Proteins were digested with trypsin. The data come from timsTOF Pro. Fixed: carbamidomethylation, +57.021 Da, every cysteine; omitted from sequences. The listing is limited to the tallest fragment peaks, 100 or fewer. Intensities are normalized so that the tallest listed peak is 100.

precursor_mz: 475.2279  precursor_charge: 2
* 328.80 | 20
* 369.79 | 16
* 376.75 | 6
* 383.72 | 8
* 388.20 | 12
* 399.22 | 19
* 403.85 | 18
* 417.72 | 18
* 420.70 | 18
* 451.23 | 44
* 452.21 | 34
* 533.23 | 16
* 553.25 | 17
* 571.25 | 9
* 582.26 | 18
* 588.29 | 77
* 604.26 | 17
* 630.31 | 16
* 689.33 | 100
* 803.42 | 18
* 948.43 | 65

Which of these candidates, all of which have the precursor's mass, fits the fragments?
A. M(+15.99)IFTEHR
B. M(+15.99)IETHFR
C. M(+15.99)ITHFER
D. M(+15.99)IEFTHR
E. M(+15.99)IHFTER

M(+15.99)ITHFER, option C.

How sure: 0.98
Peak assignments:
ion	m/z
y5	689.33
y4	588.29
y3	451.23
y4-NH3	571.25